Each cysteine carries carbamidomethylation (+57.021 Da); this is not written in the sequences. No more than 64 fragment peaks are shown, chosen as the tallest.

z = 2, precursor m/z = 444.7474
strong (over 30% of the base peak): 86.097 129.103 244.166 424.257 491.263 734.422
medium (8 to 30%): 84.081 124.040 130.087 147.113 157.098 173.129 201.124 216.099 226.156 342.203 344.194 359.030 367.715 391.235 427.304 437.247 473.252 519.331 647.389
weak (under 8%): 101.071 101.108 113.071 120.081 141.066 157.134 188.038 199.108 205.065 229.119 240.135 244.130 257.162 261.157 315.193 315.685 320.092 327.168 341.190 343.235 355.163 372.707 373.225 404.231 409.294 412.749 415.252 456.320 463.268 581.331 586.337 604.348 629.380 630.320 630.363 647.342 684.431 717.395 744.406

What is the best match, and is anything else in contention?
#1 GM[Oxidation]DILVPK (0.99)

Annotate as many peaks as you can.
84.081 is imm. K-NH3; 86.097 is imm. L/I; 101.108 is imm. K; 129.103 is y1-H2O; 130.087 is y1-NH3; 141.066 is b2-CH4SO; 147.113 is y1; 205.065 is b2; 226.156 is y2-H2O; 244.166 is y2; 320.092 is b3; 342.203 is int DIL; 343.235 is y3; 412.749 is p-CH4SO 2+; 456.320 is y4; 581.331 is b6-CH4SO; 684.431 is y6